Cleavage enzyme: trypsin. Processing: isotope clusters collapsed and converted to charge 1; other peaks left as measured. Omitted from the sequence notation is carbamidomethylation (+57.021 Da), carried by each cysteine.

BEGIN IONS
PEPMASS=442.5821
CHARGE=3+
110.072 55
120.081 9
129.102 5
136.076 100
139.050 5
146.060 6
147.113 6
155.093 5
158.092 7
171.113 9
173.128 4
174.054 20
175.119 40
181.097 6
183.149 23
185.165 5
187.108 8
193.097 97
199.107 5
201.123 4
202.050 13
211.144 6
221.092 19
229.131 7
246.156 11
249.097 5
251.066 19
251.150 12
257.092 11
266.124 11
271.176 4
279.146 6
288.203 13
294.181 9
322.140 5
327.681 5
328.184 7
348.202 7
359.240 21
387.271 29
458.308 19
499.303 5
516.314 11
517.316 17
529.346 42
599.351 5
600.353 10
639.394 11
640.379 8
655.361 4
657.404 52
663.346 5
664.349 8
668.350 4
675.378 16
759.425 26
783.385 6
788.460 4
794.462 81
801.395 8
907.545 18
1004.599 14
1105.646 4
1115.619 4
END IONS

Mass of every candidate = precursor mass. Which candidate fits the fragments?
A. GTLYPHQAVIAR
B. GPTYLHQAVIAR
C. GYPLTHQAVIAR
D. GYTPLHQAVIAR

Candidate D: GYTPLHQAVIAR. Matches (b and y ions) = 7 for A, 8 for B, 9 for C and 12 for D.

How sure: confident
Matched peaks:
y1	175.119
y2	246.156
y3	359.240
y4	458.308
y5	529.346
y6	657.404
y7	794.462
y8	907.545
y9	1004.599
y10	1105.646
b2	221.092
b3	322.140
y1-NH3	158.092
y2-NH3	229.131
y6-NH3	640.379
a2	193.097
internal AV	171.113
internal TP-H2O	181.097
internal PL-CO	183.149
internal TP	199.107
internal PL	211.144
internal LH	251.150
internal HQ	266.124
internal PLH	348.202
H immonium	110.072
Y immonium	136.076